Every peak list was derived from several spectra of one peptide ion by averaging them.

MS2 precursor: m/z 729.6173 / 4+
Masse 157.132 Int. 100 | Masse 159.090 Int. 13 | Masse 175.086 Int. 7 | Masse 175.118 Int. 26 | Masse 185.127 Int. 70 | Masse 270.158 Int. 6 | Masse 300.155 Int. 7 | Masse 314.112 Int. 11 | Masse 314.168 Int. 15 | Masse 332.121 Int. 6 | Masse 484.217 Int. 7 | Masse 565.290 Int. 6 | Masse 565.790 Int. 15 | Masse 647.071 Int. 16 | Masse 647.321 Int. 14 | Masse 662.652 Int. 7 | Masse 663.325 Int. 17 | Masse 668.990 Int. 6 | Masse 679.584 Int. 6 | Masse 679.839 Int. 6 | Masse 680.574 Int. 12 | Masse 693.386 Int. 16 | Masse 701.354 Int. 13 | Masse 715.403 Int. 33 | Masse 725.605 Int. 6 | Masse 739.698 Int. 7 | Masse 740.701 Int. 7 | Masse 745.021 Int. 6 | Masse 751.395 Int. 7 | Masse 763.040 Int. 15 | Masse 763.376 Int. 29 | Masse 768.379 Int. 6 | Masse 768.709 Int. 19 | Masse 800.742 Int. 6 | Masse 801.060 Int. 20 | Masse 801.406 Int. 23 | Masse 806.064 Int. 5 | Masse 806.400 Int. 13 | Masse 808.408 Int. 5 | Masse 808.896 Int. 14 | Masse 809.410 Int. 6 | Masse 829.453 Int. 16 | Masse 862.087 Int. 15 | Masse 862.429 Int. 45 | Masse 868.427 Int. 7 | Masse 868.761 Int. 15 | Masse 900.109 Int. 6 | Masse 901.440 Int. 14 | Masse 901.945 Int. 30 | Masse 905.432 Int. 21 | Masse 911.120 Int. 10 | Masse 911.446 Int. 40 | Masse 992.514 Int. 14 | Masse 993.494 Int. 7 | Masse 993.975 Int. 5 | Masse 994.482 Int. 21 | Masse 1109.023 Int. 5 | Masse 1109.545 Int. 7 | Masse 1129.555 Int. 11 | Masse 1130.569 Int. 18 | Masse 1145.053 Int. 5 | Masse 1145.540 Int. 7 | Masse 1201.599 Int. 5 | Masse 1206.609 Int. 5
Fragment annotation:
175.118 y1
715.403 y6
829.453 y7
992.514 y8
1129.555 y9
565.290 y9^2
693.386 y11^2
808.408 y13^2
901.440 y14^2
994.482 y15^2
663.325 y15^3
763.040 y18^3
800.742 y19^3
911.120 y21^3
185.127 b2
314.168 b3
157.132 a2
300.155 LAD internal
314.112 EW[Oxidation]-H2O internal
332.121 EW[Oxidation] internal
159.090 imm W
763.376 y18^3+i
901.945 y14^2+i
Peptide candidates:
- ALEW[Oxidation]LADIWWDDKKHYNPSLKDR	85%
- ALEWLADIW[Oxidation]WDDKKHYNPSLKDR	10%
The site of the modification is ambiguous.
PTMs: oxidation on W4; Theoretical neutral mass: 2914.4402 Da; Intensity explained: 51%

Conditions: Precursors were fragmented using HCD.